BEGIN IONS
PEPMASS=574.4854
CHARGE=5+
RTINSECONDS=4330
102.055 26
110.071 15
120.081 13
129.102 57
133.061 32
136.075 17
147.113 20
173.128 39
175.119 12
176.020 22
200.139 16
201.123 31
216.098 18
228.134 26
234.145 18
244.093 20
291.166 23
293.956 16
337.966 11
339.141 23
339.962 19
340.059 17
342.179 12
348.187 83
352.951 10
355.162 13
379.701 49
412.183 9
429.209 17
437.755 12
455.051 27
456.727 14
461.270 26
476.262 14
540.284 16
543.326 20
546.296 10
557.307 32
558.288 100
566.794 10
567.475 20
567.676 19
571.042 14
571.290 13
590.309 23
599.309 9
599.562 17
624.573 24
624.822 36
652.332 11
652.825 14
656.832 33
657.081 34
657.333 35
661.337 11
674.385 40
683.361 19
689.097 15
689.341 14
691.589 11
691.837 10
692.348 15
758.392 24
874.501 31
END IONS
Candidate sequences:
* NEETLREEEEEKKQLSHPANFGPR isolated at M+1	90%
Modifications: none; Chemical formula: C121H191N37O44; Theoretical neutral mass: 2866.3846 Da; Bonds covered: 6 of 23; Protein match: Small ribosomal subunit protein mS25 (MRPS25, P82663); Residues: 109-132; Protein's organism: Homo sapiens
Fragment matches:
| m/z | ion |
|---|---|
| 102.055 | Imm-E |
| 110.071 | Imm-H |
| 120.081 | Imm-F |
| 175.119 | y(1) |
| 216.098 | a(2) |
| 244.093 | b(2) |
| 379.701 | y(7)++ |
| 476.262 | y(4) |
| 590.309 | y(5) |
| 661.337 | y(6) |
| 758.392 | y(7) |

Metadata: Species sampled: Homo sapiens. Sample conditions: strain: primary erythroid progenitor (CFU-E) cells; material: whole cell lysate; clinical group: healthy donor; treatment: unstimulated, growth factor deprived; method: label-free LC-MS/MS, Q Exactive. Proteolytic enzyme: trypsin. Peptides were fragmented with HCD.